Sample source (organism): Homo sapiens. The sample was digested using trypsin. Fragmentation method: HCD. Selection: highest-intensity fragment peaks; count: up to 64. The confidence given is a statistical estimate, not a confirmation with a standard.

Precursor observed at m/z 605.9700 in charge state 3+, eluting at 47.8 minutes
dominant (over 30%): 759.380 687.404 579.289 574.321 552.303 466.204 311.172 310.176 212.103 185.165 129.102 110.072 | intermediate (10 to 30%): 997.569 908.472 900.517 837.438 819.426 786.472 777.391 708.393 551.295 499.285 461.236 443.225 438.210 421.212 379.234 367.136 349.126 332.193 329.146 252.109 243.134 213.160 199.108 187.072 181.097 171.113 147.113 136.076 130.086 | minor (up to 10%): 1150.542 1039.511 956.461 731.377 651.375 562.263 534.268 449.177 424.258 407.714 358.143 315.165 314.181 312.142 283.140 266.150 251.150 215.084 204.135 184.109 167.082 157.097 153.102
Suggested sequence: HNDVIPTMAQ[+0.9840]GVIEYK (prob. 99%)
Formula: C80H126N20O26S; Bonds covered: 12 of 15; Protein: [Pyruvate dehydrogenase (acetyl-transferring)] kinase isozyme 1, mitochondrial (PDK1, Q15118); Observed mass: 1814.888 Da; Order not shown by the fragments: H1-N2, P6-T7, I13-E14
What each peak is:
- 147.113: y1
- 310.176: y2
- 552.303: y4
- 651.375: y5
- 708.393: y6
- 837.438: y7
- 908.472: y8
- 1039.511: y9
- 252.109: b2
- 367.136: b3
- 466.204: b4
- 579.289: b5
- 777.391: b7
- 129.102: y1-H2O
- 130.086: y1-NH3
- 421.212: y3-H2O
- 819.426: y7-H2O
- 349.126: b3-H2O
- 449.177: b4-NH3
- 562.263: b5-NH3
- 759.380: b7-H2O
- 438.210: a4
- 551.295: a5
- 157.097: internal GV
- 171.113: internal PT-CO
- 181.097: internal PT-H2O
- 185.165: internal VI-CO
- 187.072: internal Q[+0.9840]G
- 199.108: internal PT
- 213.160: internal VI
- 243.134: internal IE
- 329.146: internal NDV
- 110.072: immonium H
- 136.076: immonium Y